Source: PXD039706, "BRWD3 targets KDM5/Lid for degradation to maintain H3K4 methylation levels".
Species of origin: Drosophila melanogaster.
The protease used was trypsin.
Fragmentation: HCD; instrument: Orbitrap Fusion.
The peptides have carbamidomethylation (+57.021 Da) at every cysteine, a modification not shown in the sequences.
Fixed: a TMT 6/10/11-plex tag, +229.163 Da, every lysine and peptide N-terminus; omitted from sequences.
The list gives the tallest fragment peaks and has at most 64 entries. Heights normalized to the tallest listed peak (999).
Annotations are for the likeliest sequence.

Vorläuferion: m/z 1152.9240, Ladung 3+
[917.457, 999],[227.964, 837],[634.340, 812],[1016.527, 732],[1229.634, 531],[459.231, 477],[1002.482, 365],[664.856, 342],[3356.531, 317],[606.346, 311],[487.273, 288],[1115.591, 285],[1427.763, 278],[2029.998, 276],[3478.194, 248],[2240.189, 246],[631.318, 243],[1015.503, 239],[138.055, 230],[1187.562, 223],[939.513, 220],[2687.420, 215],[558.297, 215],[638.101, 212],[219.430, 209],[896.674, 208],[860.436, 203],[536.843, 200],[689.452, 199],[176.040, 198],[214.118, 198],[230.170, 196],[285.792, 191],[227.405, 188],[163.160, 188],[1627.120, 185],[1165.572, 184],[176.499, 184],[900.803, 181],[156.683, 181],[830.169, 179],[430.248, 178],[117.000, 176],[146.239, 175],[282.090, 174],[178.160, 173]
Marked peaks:
- 917.46: b7+
- 634.34: b4+
- 1016.53: b8+
- 1229.63: b10+
- 1002.48: y6+
- 606.35: a4+
- 487.27: b3+
- 1115.59: b9+
- 1427.76: b12+
- 2030.00: y18+
- 1015.50: y18++
- 1187.56: y8+
- 860.44: b6+
- 214.12: internal VN
- 230.17: whole tag
- 430.25: b2+
Hits:
* EAGFPEGVVNVVPGFGTAGAALANHCDVDK, 90%
Modifications: only the fixed ones
Formula: C147[13C]8H240N38[15N]2O47S
Calculated mass: 3455.7549 Da
Precursor mass error: -1.4 ppm
Explained intensity: 46%
Cleavages seen: 11 of 29
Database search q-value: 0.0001
Measured neutral mass: 3455.750 Da
Residues the ladder does not order: E1-A2, P5-E6, P13-L22, A23-N24, H25-K30